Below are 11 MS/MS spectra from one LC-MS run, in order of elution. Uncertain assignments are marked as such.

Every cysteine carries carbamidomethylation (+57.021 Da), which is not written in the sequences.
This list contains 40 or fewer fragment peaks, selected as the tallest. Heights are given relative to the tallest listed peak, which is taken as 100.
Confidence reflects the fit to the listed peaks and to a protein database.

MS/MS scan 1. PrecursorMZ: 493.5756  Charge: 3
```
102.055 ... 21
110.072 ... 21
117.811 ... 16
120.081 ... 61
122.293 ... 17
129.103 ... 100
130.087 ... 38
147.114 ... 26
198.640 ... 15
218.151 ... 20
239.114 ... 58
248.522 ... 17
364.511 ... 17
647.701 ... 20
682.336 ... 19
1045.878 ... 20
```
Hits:
* THAKTEEETSFAK (prob. 90%)
Monoisotopic mass: 1477.7049 Da
Interpreted peaks:
```
102.055 ... 21 (immonium E)
110.072 ... 21 (immonium H)
117.811 ... 16 (?)
120.081 ... 61 (immonium F)
122.293 ... 17 (?)
129.103 ... 100 (y1-H2O)
130.087 ... 38 (y1-NH3)
147.114 ... 26 (y1)
198.640 ... 15 (?)
218.151 ... 20 (y2)
239.114 ... 58 (b2)
248.522 ... 17 (?)
364.511 ... 17 (?)
647.701 ... 20 (?)
682.336 ... 19 (y6)
1045.878 ... 20 (?)
```

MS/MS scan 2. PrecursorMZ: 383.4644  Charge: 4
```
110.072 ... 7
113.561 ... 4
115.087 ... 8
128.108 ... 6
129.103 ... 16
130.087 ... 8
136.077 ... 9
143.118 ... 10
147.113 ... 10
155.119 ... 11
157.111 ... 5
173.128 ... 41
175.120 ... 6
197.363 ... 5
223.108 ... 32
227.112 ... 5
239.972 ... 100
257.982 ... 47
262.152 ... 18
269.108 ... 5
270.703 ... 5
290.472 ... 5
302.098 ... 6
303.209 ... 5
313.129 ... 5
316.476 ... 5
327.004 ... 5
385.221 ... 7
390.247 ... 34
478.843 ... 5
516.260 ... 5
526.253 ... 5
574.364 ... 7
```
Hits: unassigned

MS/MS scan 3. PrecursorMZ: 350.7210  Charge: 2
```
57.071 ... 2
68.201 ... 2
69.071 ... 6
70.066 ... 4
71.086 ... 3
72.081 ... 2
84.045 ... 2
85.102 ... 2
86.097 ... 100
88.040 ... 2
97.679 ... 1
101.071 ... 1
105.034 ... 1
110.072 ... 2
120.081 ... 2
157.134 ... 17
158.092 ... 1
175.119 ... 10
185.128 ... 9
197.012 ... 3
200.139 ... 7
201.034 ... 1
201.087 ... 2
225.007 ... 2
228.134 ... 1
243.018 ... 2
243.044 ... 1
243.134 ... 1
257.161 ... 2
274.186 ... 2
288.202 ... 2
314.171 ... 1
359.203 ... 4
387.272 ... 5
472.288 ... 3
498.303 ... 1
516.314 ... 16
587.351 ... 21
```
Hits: no peptide assigned

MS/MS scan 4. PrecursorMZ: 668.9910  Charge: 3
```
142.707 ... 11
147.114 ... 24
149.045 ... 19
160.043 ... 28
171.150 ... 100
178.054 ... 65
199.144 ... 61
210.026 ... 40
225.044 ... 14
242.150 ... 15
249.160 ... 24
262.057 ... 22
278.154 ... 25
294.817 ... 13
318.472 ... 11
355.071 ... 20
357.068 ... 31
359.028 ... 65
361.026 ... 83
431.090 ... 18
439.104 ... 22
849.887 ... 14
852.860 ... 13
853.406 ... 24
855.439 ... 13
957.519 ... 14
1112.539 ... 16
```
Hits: unassigned

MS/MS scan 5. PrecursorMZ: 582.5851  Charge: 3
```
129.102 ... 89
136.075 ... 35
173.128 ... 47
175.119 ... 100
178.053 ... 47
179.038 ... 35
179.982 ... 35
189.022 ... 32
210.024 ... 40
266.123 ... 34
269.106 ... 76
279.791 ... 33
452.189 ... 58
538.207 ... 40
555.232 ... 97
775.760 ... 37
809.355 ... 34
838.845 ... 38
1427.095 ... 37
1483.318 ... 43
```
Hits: no confident match

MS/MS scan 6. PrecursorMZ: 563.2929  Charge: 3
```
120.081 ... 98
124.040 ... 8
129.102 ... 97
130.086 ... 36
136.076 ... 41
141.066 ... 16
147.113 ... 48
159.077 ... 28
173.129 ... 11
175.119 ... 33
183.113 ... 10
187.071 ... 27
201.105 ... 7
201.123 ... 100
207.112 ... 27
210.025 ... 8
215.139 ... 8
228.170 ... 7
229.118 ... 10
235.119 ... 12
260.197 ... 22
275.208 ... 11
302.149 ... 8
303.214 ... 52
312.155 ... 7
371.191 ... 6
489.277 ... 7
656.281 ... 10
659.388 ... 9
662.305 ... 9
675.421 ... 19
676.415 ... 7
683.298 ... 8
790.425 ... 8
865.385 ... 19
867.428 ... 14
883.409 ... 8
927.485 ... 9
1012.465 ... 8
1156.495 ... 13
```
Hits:
* GEFPHGMKEPGFVKK (prob. 85%)
* something unlisted (prob. 15%)
Monoisotopic mass: 1686.8552 Da
Interpreted peaks:
```
120.081 ... 98 (immonium F)
124.040 ... 8 (?)
129.102 ... 97 (y1-H2O)
130.086 ... 36 (y1-NH3)
136.076 ... 41 (?)
141.066 ... 16 (?)
147.113 ... 48 (y1)
159.077 ... 28 (a2)
173.129 ... 11 (?)
175.119 ... 33 (?)
183.113 ... 10 (?)
187.071 ... 27 (b2)
201.105 ... 7 (?)
201.123 ... 100 (?)
207.112 ... 27 (?)
210.025 ... 8 (?)
215.139 ... 8 (?)
228.170 ... 7 (?)
229.118 ... 10 (?)
235.119 ... 12 (?)
260.197 ... 22 (?)
275.208 ... 11 (y2)
302.149 ... 8 (int(PGF))
303.214 ... 52 (?)
312.155 ... 7 (?)
371.191 ... 6 (?)
489.277 ... 7 (?)
656.281 ... 10 (?)
659.388 ... 9 (?)
662.305 ... 9 (?)
675.421 ... 19 (y6)
676.415 ... 7 (?)
683.298 ... 8 (?)
790.425 ... 8 (?)
865.385 ... 19 (?)
867.428 ... 14 (?)
883.409 ... 8 (?)
927.485 ... 9 (?)
1012.465 ... 8 (?)
1156.495 ... 13 (?)
```

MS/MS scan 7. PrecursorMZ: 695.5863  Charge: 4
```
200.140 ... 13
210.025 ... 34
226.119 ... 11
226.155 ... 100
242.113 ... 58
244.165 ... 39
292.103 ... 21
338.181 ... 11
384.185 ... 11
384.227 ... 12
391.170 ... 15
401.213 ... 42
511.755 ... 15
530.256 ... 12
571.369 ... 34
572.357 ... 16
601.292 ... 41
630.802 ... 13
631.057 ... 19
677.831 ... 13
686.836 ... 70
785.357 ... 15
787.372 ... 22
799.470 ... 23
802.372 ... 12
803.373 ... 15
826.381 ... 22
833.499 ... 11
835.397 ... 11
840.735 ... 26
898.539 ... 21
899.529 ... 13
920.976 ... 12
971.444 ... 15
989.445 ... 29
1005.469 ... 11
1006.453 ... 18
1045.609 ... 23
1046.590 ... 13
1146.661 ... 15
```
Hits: no peptide assigned

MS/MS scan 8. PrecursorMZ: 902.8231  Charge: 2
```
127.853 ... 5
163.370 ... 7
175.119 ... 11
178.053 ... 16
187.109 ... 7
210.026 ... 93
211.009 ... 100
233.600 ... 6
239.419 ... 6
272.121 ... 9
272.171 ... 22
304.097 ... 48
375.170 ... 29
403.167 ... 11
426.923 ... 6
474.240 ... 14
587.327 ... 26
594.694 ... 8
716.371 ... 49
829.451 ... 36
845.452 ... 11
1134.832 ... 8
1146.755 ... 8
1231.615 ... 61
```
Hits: none found

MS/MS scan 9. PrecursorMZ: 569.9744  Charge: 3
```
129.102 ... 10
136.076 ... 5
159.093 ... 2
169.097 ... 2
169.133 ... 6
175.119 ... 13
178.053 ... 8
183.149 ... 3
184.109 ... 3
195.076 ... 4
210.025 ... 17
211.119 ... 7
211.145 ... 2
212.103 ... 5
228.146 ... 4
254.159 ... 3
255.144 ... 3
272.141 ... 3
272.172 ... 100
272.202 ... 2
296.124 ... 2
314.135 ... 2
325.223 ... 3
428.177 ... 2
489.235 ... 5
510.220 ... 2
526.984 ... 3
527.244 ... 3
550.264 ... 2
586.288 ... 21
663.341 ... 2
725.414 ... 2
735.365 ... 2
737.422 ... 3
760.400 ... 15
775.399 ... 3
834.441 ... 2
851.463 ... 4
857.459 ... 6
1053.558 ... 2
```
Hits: not identified

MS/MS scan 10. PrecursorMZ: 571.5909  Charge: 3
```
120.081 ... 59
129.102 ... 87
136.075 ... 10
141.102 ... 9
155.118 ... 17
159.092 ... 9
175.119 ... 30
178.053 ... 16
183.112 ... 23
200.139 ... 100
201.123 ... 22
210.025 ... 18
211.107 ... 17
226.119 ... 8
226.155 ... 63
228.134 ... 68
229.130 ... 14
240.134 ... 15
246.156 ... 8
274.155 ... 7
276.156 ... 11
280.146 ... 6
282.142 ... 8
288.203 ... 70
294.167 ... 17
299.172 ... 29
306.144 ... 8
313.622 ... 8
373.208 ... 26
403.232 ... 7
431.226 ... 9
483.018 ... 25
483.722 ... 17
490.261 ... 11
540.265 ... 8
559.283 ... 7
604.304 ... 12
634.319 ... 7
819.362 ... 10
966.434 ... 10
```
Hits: no confident match
Part of the spectrum fits: HRHQMEFLFNPKE [z=3] - y2 276.156, b2 294.167, y3 373.208, b3 431.226, b4 559.283, y5 634.319, b7 966.434

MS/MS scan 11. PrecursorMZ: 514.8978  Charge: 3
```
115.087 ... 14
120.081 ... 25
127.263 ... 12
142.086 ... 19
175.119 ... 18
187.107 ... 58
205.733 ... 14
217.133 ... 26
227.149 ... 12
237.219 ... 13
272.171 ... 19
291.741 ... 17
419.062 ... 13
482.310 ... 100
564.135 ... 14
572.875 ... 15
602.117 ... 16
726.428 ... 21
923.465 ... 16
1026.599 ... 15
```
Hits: no confident match

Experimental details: The study covers Leishmania tarentolae and Trypanosoma cruzi cruzi. The proteins had been digested by trypsin. The spectra come from Q Exactive, and fragmentation was by HCD.